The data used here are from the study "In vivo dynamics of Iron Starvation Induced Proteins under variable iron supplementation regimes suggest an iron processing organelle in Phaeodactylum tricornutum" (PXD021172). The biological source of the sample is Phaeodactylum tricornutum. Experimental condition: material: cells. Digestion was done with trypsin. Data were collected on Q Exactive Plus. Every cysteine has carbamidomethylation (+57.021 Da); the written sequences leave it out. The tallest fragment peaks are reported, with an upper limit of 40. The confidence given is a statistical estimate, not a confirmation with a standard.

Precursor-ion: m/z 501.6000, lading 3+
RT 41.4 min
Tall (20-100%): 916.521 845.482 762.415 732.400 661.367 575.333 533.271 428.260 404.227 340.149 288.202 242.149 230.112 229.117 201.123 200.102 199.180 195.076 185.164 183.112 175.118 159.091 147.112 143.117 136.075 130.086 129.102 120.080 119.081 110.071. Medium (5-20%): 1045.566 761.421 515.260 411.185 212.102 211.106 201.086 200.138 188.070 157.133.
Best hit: TQEVEAIAKEWAK (prob. 99%)
Monoisotopic mass: 1501.7777 Da; Precursor error: +0.3 ppm; Intensity explained: 44%; Source protein: Uncharacterized protein (PTTT1_LOCUS22170, A0A8J9TCE8); Organism: Phaeodactylum tricornutum; Neutral mass: 1501.778 Da
Explained peaks:
| m/z | ion |
|---|---|
| 129.102 | y1-H2O |
| 130.086 | y1-NH3 |
| 147.112 | y1 |
| 159.091 | immonium W |
| 200.138 | y2-H2O |
| 201.123 | y2-NH3 |
| 212.102 | b2-H2O |
| 230.112 | b2 |
| 404.227 | y3 |
| 515.260 | y4-H2O |
| 533.271 | y4 |
| 661.367 | y5 |
| 732.400 | y6 |
| 845.482 | y7 |
| 916.521 | y8 |
| 1045.566 | y9 |